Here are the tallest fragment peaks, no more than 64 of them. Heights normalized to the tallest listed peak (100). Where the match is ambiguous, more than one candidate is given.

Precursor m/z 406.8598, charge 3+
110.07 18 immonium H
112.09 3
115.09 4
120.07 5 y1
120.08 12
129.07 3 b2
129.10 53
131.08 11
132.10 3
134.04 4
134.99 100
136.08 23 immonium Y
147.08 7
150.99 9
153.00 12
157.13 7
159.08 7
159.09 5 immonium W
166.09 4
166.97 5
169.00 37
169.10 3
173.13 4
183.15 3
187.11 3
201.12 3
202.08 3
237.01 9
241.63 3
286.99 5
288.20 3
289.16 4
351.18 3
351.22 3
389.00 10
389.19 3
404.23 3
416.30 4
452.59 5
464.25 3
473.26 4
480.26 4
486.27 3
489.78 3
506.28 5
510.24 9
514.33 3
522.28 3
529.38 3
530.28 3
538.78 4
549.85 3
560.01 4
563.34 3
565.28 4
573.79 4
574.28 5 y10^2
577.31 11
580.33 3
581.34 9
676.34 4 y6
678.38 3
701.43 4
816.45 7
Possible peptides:
#1 AGNNWAKGHYT (confidence 90%)
Bonds covered: 4 of 10
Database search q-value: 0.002

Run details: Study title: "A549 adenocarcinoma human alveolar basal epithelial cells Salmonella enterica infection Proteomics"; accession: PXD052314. The study covers Escherichia coli and Homo sapiens. A549 cells infected with Salmonella enterica; MAPP proteasome-peptide isolation, proteasome pull-down and whole-cell extract; trypsin digestion for shotgun; label-free LC-MS/MS on Orbitrap Exploris 480. The sample: strain: A549; material: cells. The experiment did not involve protease digestion of the sample. Tandem mass spectra were obtained on Orbitrap Exploris 480 by means of HCD fragmentation.